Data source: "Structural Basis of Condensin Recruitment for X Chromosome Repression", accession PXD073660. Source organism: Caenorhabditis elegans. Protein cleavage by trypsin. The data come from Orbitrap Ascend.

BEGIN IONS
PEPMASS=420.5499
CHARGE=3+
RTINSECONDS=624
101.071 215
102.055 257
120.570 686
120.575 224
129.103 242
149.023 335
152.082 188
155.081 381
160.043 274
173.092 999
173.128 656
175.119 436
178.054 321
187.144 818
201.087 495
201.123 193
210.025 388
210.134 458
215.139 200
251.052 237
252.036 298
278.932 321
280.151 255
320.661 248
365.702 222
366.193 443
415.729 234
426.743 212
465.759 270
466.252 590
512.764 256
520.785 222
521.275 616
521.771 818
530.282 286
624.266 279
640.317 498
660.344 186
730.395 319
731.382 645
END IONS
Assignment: AEQTVAQNKN(deam)R 0.55; or AEQTVAQN(deam)KNR 0.25; or AEQTVAQ(deam)NKNR 0.20
Too few site-determining ions to place the modification firmly.
Interpreted peaks under the best match:
101.071 → imm. Q
102.055 → imm. E
173.092 → a2
175.119 → y1
201.087 → b2
366.193 → y6++
415.729 → y7++
466.252 → y8++
521.275 → y9-H2O++
521.771 → y9-NH3++
530.282 → y9++
660.344 → y5
731.382 → y6